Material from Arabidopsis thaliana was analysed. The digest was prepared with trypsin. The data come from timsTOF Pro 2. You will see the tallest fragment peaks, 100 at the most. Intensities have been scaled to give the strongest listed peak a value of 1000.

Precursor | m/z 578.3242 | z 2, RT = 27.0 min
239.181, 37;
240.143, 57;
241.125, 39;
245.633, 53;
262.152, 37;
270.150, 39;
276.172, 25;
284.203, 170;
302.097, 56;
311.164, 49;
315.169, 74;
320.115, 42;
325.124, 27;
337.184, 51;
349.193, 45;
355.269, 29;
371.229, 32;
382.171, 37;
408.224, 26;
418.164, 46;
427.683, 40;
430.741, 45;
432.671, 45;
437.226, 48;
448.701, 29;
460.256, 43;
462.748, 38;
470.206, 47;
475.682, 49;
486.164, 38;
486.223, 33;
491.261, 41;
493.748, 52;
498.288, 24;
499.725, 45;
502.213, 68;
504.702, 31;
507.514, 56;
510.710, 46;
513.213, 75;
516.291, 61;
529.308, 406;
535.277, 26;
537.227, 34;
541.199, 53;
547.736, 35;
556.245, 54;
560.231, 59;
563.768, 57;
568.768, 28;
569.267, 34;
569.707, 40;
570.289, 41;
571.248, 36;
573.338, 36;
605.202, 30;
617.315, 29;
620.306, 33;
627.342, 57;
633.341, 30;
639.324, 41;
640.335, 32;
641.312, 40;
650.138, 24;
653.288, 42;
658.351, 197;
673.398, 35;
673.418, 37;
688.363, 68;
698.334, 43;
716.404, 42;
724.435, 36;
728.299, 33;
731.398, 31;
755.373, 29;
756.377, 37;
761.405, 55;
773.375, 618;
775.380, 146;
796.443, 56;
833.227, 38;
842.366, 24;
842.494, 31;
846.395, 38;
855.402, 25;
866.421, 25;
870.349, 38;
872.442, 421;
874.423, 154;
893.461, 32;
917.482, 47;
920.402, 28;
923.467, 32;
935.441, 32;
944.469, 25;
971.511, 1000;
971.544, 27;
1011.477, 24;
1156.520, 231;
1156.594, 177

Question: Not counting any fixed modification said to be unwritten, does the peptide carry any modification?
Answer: No reportable modification.

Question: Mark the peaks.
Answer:
mz,ion
529.31,y5
658.35,y6
773.38,y7
872.44,y8
971.51,y9
498.29,b5
627.34,b6
640.34,y6-H2O
755.37,y7-H2O

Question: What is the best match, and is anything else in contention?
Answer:
1. AIVVDEPGVTR, 99%

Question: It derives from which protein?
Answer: GTPase Der (AXX17_At3g12040, A0A178VLJ5), residues 184 to 194 (shared; other genes: 5).